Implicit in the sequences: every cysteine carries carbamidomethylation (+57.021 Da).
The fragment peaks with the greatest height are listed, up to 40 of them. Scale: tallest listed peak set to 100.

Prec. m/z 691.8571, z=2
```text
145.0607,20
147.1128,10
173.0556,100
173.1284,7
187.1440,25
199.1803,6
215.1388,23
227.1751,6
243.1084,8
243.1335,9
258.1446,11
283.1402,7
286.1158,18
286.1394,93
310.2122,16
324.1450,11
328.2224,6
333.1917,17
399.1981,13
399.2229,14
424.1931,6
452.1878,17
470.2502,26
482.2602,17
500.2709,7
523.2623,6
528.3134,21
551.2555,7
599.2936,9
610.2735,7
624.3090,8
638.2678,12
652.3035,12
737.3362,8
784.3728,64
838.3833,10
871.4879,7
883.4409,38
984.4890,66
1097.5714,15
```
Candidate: [Carbamyl]-ELLTVGQEHWK
Match probability: 99%
Modified residues: carbamylation on the N-terminus; Chemical formula: C62H95N17O19; Cleavages seen: 9 of 10; Species: Homo sapiens; Order not shown by the fragments: G6-Q7
Annotated peaks: a1 at 145.0607; y1 at 147.1128; b1 at 173.0556; int. LT-CO at 187.1440; int. LL-CO at 199.1803; int. LT at 215.1388; int. LL at 227.1751; a2 at 258.1446; b2 at 286.1394; int. LLT-H2O at 310.2122; int. HW at 324.1450; int. LLT at 328.2224; y2 at 333.1917; b3 at 399.2229; int. GQEH at 452.1878; y3 at 470.2502; b4-H2O at 482.2602; b4 at 500.2709; y4 at 599.2936; y6 at 784.3728; y7 at 883.4409; y8 at 984.4890; y9 at 1097.5714

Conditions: The sample comes from Homo sapiens. Sample details: clinical group: histologically normal; time: adult; material: CD4+ T cells; extract: basic reversed-phase peptide fractionation; method: basic reversed-phase fractionation, LTQ Orbitrap Elite; fraction: 08. Enzyme: trypsin. Fragmentation used: HCD.